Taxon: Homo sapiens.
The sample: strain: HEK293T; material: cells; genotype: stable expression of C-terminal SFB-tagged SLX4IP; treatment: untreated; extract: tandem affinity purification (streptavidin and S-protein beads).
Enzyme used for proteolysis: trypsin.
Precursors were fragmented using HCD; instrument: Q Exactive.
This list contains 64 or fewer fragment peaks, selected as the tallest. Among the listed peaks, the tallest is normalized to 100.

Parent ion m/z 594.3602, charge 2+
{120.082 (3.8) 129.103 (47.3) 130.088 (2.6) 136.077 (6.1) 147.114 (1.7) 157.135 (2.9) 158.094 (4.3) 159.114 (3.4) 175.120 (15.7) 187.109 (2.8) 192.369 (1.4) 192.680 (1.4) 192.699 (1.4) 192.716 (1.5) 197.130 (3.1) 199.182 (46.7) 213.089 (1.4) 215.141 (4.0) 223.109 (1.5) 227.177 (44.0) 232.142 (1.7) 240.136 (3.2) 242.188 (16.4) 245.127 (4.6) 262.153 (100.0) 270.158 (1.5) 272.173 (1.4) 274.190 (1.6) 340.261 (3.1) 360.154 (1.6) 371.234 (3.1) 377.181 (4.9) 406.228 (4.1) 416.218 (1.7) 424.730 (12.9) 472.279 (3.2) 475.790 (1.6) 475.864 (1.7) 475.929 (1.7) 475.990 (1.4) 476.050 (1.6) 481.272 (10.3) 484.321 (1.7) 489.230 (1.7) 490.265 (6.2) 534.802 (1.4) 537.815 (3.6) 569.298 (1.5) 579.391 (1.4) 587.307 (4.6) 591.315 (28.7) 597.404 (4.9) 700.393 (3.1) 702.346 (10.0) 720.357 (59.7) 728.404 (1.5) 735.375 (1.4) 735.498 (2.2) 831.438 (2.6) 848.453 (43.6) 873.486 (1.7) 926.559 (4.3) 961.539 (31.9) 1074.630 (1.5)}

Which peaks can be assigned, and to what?
  158.094 y1-NH3
  175.120 y1
  197.130 internal-TI-H2O
  199.182 a2
  215.141 internal-TI
  227.177 b2
  242.188 internal-LK
  245.127 y2-NH3
  262.153 y2
  340.261 b3
  360.154 y3-NH3
  371.234 internal-LKE
  377.181 y3
  416.218 y7-NH3^2
  424.730 y7^2
  472.279 internal-LKET
  481.272 y8^2
  490.265 y4
  537.815 y9^2
  579.391 b5-H2O
  591.315 y5
  597.404 b5
  702.346 y6-H2O
  720.357 y6
  848.453 y7
  926.559 b8
  961.539 y8
  1074.630 y9

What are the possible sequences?
LLLKETIDSR 99%

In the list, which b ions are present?
b2, b3, b5 and b8.

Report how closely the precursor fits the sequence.
The deviation from the calculated m/z of 594.3533 is +11.5 ppm.